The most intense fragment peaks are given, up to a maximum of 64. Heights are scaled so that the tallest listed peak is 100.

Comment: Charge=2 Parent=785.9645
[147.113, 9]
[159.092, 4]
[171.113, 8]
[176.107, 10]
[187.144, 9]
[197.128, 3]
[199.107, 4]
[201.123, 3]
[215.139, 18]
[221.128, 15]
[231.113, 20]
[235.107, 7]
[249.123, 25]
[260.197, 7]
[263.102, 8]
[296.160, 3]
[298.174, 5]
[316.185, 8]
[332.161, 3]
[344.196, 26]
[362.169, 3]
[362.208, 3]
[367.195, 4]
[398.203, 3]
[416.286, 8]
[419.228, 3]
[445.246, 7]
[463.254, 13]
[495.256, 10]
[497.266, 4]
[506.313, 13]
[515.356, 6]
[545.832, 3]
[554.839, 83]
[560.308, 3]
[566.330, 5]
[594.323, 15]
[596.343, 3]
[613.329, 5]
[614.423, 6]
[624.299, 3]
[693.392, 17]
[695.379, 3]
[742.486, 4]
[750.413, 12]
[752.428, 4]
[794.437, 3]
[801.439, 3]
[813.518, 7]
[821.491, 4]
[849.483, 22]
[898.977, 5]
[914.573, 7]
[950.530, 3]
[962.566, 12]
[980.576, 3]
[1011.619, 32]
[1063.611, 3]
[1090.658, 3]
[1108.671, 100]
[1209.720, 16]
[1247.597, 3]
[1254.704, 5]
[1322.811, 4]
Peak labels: 147.11 [y1+], 260.20 [y2+], 416.29 [y4+], 515.36 [y5+], 614.42 [y6+], 742.49 [y7+], 813.52 [y8+], 914.57 [y9+], 1011.62 [y10+], 506.31 [y10++], 1108.67 [y11+], 554.84 [y11++], 1209.72 [y12+], 1322.81 [y13+], 249.12 [b2+], 362.21 [b3+], 463.25 [b4+], 560.31 [b5+], 1090.66 [y11-H2O+], 545.83 [y11-H2O++], 231.11 [b2-H2O+], 344.20 [b3-H2O+], 445.25 [b4-H2O+], 221.13 [a2+], 171.11 [TP-CO internal], 187.14 [TI-CO internal], 197.13 [TI-H2O internal], 199.11 [TP internal], 215.14 [TI internal], 296.16 [TPP internal], 298.17 [TIT-H2O internal], 316.19 [TIT internal], 367.20 [PPTA internal], 398.20 [PTAQ internal], 495.26 [PPTAQ internal], 594.32 [PPTAQV internal], 596.34 [PTAQVV internal]
Sequence: FTITPPTAQVVGVLK
Confidence: confident, 99%
Calculated monoisotopic mass: 1569.9130 Da | Mass error: +0.9 ppm | Intensity explained: 77% | Backbone bonds with an ion: 12 of 14 | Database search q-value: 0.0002 | Observed mass: 1569.914 Da | Order not fixed by the main ion series: F1-T2, G12-V13

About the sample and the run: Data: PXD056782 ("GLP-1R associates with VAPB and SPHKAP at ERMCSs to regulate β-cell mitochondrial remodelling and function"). The sample originates from Rattus norvegicus. The study asks how the activated GLP-1 receptor in pancreatic beta cells links to mitochondrial remodelling. Anti-FLAG co-immunoprecipitates from rat INS-1 832/3 cells stably expressing SNAP/FLAG-tagged human GLP-1R were analysed by label-free LC-MS/MS to define receptor interactors under vehicle versus brief agonist stimulation. Cleaved with trypsin. The spectra come from Q Exactive, and fragmentation was by HCD.